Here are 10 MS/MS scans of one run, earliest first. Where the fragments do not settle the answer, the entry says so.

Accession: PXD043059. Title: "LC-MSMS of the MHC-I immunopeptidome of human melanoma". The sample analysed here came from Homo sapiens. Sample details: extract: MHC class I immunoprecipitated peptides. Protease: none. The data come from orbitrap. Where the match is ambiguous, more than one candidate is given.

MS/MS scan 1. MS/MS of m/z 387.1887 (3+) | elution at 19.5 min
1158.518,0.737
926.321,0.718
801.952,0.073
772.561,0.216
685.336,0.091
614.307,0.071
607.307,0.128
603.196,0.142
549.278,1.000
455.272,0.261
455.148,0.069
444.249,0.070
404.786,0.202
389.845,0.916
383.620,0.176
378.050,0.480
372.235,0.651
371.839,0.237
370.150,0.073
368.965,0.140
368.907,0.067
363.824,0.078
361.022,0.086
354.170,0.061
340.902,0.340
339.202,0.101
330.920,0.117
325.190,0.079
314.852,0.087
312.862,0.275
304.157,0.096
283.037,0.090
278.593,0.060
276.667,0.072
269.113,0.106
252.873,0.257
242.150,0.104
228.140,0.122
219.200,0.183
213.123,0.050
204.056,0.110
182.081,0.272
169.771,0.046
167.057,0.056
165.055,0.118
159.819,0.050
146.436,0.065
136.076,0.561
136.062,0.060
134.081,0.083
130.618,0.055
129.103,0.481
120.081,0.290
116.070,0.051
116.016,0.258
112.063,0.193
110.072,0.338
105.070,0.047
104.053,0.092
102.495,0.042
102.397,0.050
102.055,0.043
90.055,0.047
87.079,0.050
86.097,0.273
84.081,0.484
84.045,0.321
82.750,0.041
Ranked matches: not identified

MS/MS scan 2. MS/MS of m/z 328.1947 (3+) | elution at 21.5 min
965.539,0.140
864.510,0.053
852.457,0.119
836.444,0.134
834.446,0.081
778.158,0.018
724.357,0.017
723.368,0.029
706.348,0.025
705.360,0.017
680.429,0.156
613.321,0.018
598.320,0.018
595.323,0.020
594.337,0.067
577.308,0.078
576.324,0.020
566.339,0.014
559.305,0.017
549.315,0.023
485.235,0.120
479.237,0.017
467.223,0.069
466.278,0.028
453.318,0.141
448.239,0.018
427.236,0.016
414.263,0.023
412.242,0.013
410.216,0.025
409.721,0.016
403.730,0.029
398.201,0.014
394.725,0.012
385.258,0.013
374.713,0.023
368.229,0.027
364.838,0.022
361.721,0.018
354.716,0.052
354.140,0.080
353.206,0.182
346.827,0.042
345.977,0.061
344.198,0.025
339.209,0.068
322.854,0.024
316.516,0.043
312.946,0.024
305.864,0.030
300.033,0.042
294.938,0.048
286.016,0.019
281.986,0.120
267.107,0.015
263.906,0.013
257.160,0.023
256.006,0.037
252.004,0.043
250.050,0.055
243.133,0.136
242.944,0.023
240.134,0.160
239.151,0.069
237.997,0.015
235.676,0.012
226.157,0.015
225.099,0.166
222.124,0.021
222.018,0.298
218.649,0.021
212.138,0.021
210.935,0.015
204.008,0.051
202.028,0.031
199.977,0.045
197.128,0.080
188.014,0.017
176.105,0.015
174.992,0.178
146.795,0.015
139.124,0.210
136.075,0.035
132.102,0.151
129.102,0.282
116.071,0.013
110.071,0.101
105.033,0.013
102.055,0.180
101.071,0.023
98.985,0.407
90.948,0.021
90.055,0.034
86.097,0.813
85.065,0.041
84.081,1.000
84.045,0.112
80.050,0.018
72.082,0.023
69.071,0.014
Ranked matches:
1. KQKISHEL [98%]
Monoisotopic mass: 981.5607 Da | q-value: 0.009
Ion assignments:
84.045	immonium E-18
84.081	immonium K-17
86.097	immonium L/I
101.071	immonium Q
102.055	immonium E
110.071	immonium H
132.102	y1
239.151	b2-18
240.134	b2-17
243.133	y2-18
257.160	b2
353.206	b6-17^2
354.140	int SHE
361.721	b6^2
368.229	b3-17
385.258	b3
398.201	y3
466.278	int KISH
467.223	y4-18
485.235	y4
598.320	y5
834.446	b7-17

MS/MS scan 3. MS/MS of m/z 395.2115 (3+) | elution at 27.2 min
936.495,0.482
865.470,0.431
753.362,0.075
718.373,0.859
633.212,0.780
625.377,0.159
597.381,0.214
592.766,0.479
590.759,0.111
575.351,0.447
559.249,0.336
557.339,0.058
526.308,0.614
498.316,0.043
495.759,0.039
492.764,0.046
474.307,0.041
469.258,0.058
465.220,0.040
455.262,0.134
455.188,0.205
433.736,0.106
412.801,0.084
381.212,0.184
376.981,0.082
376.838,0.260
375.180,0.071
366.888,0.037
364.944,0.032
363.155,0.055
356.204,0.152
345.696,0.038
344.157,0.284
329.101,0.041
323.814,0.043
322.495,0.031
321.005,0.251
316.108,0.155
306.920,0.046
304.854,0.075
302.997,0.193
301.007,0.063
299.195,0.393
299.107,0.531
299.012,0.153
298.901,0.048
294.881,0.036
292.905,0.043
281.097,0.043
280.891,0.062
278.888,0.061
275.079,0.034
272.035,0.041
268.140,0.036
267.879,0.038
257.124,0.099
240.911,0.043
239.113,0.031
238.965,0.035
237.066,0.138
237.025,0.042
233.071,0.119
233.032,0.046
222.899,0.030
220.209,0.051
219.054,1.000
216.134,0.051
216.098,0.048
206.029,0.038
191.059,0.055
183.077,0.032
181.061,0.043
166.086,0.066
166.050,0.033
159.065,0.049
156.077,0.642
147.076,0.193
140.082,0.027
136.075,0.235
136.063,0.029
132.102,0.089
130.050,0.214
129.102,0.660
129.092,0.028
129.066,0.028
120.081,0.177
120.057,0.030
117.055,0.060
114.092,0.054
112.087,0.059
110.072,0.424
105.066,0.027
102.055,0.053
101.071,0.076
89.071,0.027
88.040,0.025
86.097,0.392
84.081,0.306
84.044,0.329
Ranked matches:
1. AQRLGVSQSTH [98%]
Monoisotopic mass: 1182.6105 Da | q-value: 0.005
Ion assignments:
84.044	immonium Q-17
86.097	immonium L/I
101.071	immonium Q
110.072	immonium H
112.087	immonium R-17
129.066	y2^2
156.077	y1
183.077	b2-17
239.113	y2-18
257.124	y2
344.157	y3
356.204	b3
455.188	y4-17
492.764	y9^2
498.316	a5
526.308	b5
559.249	y5
597.381	a6
625.377	b6

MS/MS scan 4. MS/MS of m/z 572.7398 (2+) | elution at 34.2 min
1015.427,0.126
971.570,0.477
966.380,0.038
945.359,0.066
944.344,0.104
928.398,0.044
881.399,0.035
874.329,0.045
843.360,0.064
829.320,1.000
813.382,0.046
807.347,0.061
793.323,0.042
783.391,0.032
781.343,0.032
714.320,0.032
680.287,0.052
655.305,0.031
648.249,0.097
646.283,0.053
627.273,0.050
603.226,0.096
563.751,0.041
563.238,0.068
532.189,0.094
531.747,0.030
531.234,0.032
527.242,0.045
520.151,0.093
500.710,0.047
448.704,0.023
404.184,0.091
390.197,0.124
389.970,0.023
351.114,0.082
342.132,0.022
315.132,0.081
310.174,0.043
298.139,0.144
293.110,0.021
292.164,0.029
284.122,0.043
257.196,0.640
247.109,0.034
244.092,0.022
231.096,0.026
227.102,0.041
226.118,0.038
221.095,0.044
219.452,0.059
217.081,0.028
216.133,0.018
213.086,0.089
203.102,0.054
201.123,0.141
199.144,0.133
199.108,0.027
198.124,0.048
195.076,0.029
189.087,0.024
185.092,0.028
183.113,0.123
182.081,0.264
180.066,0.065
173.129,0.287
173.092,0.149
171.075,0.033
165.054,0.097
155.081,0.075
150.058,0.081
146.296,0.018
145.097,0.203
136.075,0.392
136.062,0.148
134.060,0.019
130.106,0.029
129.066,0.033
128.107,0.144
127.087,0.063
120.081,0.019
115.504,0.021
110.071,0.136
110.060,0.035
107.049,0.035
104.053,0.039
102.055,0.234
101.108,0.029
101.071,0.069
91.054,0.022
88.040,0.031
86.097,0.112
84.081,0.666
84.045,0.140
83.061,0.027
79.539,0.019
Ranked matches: unassigned

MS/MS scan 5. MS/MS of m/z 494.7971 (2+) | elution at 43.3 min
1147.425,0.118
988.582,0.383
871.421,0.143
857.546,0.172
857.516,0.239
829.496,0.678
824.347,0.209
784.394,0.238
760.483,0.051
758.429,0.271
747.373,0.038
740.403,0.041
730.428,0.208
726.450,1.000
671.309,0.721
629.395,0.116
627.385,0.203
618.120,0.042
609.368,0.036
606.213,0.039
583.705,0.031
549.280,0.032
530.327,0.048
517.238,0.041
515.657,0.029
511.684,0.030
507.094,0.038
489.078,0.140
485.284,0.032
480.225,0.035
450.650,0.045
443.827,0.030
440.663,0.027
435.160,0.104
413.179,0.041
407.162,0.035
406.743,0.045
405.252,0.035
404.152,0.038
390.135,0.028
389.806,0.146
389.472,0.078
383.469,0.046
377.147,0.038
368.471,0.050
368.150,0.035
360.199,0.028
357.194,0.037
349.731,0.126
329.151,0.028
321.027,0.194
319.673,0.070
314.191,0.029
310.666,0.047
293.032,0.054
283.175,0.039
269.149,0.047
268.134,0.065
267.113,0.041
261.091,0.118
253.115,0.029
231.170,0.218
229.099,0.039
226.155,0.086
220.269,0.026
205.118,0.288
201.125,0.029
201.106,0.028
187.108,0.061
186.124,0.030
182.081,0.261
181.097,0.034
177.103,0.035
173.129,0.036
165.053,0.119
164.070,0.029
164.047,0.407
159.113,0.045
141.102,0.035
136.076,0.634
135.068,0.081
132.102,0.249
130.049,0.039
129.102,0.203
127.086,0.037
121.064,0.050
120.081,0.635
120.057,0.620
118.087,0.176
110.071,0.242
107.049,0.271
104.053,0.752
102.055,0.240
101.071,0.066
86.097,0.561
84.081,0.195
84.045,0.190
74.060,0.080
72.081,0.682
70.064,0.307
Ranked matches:
1. MPKKSSVVL [45%]
2. something else [55%]
Ion assignments:
70.064	immonium P
72.081	immonium V
84.081	immonium K-17
86.097	immonium L/I
104.053	immonium M
132.102	y1
201.106	a2
229.099	b2
231.170	y2
357.194	b3
485.284	b4
627.385	int PKKSSV
730.428	a7
740.403	b7-18
758.429	b7
760.483	y7
857.546	y8
988.582	prec

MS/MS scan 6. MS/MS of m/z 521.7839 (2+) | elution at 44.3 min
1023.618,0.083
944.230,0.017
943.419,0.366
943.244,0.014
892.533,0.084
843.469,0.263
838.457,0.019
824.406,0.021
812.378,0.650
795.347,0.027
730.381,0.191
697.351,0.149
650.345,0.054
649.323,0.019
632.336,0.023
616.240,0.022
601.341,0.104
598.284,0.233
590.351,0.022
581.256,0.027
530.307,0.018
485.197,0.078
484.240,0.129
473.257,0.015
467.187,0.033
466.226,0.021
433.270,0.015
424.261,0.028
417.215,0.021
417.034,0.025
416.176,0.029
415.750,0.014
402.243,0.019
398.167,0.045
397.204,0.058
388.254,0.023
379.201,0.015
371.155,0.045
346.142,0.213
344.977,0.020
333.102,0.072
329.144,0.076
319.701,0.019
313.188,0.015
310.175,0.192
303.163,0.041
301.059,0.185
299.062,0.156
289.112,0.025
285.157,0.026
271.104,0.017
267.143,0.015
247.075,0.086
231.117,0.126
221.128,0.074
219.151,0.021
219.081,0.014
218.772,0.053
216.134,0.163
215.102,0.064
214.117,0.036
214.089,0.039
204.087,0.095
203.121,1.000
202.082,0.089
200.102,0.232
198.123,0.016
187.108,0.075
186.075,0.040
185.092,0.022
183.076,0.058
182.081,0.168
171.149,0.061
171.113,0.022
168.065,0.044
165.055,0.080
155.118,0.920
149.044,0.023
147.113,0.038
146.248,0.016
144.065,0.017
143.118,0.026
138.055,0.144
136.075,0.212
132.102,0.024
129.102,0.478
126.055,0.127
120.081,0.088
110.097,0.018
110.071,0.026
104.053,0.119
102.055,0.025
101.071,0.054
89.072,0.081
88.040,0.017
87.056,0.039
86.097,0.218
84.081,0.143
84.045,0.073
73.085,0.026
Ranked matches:
1. AQIEAQNRL [75%]
2. something else [25%]
Ion assignments:
84.045	immonium E-18
86.097	immonium L/I
87.056	immonium N
101.071	immonium Q
102.055	immonium E
132.102	y1
183.076	b2-17
200.102	b2
313.188	b3
402.243	y3
530.307	y4
601.341	y5
730.381	y6
843.469	y7
Probable co-eluting peptide: VMDVNSSKY, charge 2, m/z 521.75; its peaks: y1 182.081, b2 231.117, y2 310.175, b3 346.142, y3 397.204, y4 484.240, y5 598.284, y6 697.351, y7 812.378, y8 943.419

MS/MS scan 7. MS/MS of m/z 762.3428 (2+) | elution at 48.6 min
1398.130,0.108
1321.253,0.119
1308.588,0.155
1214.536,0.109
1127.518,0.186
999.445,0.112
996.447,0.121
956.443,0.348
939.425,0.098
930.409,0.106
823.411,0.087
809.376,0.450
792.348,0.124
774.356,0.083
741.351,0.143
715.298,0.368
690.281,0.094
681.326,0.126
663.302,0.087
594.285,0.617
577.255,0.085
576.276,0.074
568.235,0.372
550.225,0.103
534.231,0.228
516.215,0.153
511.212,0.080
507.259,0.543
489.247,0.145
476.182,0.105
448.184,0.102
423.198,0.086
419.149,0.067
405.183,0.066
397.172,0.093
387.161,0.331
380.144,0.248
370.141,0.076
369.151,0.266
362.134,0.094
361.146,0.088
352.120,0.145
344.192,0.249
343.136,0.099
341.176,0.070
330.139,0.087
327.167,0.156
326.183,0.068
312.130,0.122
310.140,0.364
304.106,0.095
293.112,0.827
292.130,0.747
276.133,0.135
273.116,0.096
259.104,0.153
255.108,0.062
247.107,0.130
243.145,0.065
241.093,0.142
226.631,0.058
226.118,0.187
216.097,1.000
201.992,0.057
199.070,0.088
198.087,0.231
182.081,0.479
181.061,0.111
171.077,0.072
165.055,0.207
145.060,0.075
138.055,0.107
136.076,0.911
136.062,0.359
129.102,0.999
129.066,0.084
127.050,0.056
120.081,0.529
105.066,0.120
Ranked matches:
1. TNKYSSQFGGGSQY [98%]
Monoisotopic mass: 1522.6688 Da | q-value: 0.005
Ion assignments:
120.081	immonium F
127.050	int GS-18
136.076	immonium Y
145.060	int GS
182.081	y1
198.087	b2-18
199.070	b2-17
216.097	b2
243.145	int NK
255.108	int GSQ-18
259.104	int GGGS
273.116	int GSQ
276.133	int QF
292.130	y2-18
293.112	y2-17
310.140	y2
326.183	b3-18
327.167	b3-17
330.139	int GGSQ
344.192	b3
380.144	y3-17
397.172	y3
489.247	b4-18
507.259	b4
511.212	y5
550.225	y6-18
568.235	y6
576.276	b5-18
577.255	b5-17
594.285	b5
663.302	b6-18
681.326	b6
715.298	y7
792.348	b7-17
809.376	b7
930.409	y9
939.425	b8-17
956.443	b8
996.447	b9-17
1127.518	b11
1214.536	b12
1308.588	y12

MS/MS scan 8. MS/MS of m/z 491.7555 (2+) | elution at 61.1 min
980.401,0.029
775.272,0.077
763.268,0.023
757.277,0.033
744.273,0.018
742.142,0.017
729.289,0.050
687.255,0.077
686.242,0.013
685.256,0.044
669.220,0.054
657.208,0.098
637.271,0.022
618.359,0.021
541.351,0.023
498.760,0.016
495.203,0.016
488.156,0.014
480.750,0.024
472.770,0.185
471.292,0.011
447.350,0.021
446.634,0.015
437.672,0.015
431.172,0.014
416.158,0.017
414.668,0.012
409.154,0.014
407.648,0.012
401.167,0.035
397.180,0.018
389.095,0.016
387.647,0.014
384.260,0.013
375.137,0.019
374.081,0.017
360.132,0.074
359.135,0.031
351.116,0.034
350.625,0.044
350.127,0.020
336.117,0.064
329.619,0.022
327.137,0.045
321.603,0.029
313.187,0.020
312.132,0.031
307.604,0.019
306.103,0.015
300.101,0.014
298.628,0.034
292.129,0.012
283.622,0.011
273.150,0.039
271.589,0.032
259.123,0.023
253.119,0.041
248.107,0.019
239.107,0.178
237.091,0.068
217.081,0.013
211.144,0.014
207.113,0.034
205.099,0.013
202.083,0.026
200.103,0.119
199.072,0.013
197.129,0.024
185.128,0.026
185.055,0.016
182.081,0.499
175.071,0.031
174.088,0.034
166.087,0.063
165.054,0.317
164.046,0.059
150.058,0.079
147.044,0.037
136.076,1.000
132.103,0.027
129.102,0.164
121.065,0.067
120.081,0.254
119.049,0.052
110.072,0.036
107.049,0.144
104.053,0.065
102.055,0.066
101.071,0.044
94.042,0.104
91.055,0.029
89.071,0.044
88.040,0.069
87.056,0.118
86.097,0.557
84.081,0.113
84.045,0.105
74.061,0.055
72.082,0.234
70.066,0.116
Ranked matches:
1. KLAASFQSM [55%]
2. something else [45%]
Ion assignments:
84.045	immonium Q-17
84.081	immonium K-17
86.097	immonium L/I
101.071	immonium Q
104.053	immonium M
120.081	immonium F
150.058	y1
237.091	y2
384.260	b4
471.292	b5
618.359	b6

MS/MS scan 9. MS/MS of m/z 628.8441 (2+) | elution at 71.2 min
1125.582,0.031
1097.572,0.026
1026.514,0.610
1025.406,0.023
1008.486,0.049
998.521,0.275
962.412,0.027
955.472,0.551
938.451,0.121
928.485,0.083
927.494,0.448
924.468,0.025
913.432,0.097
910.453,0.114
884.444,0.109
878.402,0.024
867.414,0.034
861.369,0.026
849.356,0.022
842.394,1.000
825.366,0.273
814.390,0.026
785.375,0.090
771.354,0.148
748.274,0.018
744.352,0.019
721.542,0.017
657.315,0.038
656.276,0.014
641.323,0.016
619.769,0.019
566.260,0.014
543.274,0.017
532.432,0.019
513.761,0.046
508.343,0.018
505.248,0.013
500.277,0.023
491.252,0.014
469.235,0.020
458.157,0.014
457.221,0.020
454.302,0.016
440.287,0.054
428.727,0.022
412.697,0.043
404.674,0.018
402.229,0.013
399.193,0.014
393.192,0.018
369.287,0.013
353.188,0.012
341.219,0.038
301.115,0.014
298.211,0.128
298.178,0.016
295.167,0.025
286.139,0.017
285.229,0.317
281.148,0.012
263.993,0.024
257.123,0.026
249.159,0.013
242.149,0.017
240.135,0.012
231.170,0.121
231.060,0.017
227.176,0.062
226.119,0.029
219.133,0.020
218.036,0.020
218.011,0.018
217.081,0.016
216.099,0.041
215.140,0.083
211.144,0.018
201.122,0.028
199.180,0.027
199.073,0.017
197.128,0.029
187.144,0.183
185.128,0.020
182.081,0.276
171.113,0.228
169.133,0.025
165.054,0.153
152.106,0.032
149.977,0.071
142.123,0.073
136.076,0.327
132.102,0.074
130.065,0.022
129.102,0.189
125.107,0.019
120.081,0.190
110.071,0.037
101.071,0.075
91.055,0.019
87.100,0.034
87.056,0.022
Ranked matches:
1. APRMSNQGIAVL [95%]
Monoisotopic mass: 1255.6707 Da | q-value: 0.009
Ion assignments:
87.056	immonium N
101.071	immonium Q
132.102	y1
231.170	y2
242.149	int GIA
341.219	int GIAV
393.192	b7^2
412.697	b8-18^2
469.235	b9-18^2
505.248	b10-17^2
513.761	b10^2
543.274	b5
657.315	b6
785.375	b7
825.366	b8-17
842.394	b8
938.451	b9-17
955.472	b9
998.521	a10
1026.514	b10
1125.582	b11

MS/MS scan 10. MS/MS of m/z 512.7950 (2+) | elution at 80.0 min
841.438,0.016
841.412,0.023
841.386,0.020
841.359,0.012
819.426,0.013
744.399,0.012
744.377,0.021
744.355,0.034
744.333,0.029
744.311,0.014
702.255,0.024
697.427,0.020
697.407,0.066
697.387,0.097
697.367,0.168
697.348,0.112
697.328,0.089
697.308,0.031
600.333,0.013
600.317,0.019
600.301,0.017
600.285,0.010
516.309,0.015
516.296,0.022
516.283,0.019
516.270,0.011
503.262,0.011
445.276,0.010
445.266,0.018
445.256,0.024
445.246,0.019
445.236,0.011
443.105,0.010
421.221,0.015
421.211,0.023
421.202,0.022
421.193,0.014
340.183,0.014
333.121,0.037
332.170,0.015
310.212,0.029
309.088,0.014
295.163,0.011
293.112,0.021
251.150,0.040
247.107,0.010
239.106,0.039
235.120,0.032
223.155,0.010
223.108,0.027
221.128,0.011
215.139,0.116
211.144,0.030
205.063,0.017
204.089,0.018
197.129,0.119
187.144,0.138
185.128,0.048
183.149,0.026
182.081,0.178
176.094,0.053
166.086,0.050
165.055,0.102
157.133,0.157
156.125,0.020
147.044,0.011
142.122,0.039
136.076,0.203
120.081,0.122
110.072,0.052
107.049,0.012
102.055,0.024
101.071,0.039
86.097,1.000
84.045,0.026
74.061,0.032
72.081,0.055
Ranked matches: no peptide assigned